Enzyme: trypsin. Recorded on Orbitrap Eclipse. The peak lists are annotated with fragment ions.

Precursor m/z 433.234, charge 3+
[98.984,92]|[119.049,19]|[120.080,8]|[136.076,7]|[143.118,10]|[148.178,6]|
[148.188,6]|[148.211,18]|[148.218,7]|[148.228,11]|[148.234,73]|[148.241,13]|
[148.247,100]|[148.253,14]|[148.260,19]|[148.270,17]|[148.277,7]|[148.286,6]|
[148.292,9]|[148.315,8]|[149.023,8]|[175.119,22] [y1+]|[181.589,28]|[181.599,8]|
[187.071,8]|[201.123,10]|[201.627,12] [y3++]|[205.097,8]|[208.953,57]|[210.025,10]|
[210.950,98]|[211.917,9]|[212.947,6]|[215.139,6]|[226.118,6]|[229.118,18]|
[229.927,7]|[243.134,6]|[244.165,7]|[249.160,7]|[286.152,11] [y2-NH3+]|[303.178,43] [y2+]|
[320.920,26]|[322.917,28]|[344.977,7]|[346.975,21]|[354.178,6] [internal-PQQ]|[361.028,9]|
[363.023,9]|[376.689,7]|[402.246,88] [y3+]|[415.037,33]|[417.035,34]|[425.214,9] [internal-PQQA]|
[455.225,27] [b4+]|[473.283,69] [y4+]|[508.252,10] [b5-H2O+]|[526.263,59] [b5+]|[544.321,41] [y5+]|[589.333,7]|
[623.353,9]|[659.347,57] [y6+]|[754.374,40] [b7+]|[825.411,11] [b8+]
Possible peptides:
1) TPQQALDAAVQR (very high)
Calculated mass: 1296.6786 Da
Matched intensity: 35%
Bond coverage: 8 of 11
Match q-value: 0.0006
Residues the ladder does not order: T1-Q4